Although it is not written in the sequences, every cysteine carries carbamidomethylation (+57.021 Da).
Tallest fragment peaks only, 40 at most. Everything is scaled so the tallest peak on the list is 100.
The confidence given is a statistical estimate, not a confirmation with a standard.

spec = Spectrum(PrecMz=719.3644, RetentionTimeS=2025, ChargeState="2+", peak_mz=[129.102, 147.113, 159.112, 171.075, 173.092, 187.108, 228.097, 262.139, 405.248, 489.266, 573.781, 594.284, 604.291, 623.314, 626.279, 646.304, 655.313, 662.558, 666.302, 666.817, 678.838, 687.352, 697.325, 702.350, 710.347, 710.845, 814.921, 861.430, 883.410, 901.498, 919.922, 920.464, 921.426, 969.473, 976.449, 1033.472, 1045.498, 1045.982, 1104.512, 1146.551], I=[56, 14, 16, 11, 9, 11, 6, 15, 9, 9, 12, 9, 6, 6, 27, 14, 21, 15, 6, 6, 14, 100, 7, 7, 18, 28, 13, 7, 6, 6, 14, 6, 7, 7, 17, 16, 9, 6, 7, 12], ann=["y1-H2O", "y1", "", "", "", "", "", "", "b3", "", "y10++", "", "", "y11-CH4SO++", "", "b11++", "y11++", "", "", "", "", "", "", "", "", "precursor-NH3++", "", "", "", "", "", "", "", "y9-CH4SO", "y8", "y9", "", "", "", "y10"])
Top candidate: KYLGPARDNM[Oxidation]EK
Chance of being right: 0.99
Modified residues: oxidation on M10 | Calculated monoisotopic mass: 1436.7082 Da | Explained intensity: 36% | Cleavages seen: 5 of 11 | Observed mass: 1436.714 Da
Probably mixed in: SVM[Oxidation]QDEKDVQDK/2 at m/z 719.33, with 187.11 -> b2, 262.14 -> y2, 489.27 -> y4, 604.29 -> y5, 861.43 -> y7, 1104.51 -> y9

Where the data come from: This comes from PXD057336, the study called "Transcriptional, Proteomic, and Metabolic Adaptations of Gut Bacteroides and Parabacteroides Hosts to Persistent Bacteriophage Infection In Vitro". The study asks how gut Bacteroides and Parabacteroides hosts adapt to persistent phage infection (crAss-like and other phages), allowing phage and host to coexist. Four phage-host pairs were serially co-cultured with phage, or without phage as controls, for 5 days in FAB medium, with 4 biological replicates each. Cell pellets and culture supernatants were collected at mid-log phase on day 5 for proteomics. Digestion was done with trypsin. Acquired on Orbitrap Exploris 480 with HCD.